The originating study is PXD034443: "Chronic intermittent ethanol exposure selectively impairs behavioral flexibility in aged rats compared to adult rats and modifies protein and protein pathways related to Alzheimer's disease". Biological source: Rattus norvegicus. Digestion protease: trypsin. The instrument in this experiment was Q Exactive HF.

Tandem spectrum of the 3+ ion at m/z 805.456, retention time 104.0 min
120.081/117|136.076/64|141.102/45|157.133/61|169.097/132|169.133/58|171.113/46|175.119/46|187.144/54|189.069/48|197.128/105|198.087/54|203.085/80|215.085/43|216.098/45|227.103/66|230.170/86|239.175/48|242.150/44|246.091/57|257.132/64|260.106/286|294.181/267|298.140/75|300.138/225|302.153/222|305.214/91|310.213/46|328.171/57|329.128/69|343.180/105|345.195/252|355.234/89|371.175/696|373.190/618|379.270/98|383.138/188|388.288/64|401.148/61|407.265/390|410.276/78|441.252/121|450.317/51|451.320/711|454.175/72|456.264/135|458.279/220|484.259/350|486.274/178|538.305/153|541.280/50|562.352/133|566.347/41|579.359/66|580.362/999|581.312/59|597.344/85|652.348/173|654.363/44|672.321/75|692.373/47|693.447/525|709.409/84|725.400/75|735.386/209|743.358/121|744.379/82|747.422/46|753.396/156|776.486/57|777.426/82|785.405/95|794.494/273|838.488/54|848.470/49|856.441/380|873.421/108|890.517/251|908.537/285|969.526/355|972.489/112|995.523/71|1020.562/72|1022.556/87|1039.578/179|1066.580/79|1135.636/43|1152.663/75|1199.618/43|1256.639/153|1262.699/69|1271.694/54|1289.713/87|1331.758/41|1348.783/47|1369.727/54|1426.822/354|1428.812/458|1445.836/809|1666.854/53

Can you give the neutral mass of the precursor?
Applying (m/z − 1.00728) × 3 yields 2413.346 Da.

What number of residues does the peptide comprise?
It has 20 residues.

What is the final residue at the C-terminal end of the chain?
The residue is lysine (K).

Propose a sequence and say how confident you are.
IGMAIPAMAIPPVIMNTLEK[+304.2071]
ID confidence: very strong, 99%

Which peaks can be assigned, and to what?
y1 = 451.32, y2 = 580.36, y3 = 693.45, y4 = 794.49, y5 = 908.54, y6 = 1039.58, y7 = 1152.66, y9 = 1348.78, y10 = 1445.84, b2 = 171.11, b3 = 302.15, b4 = 373.19, b5 = 486.27, b7 = 654.36, b8 = 785.41, b9 = 856.44, b10 = 969.53, b11 = 1066.58, b13 = 1262.70, y2-H2O = 562.35, y4-H2O = 776.49, y6-NH3 = 1022.56, y7-NH3 = 1135.64, y9-NH3 = 1331.76, y10-NH3 = 1428.81, a4 = 345.20, a5 = 458.28, internal PA-CO = 141.10, internal PA = 169.10, internal PV-CO = 169.13, internal GM = 189.07, internal PV = 197.13, internal NT-H2O = 198.09, internal MA = 203.09, internal NT = 216.10, internal MN = 246.09, internal GMA = 260.11, internal PPV = 294.18, internal PAM = 300.14, internal PVI = 310.21, internal PAMA = 371.18, internal IPPV = 407.27, internal PVIM = 441.25, internal PAMAI = 484.26, internal PPVIM = 538.31, internal PAMAIP = 581.31, internal PPVIMN = 652.35, tag ion = 305.21

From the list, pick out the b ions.
b2, b3, b4, b5, b7, b8, b9, b10, b11 and b13.

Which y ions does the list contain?
y1, y2, y3, y4, y5, y6, y7, y9 and y10.

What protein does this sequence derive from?
Sideroflexin-3 (Sfxn3, Q9JHY2), residues 233 to 252.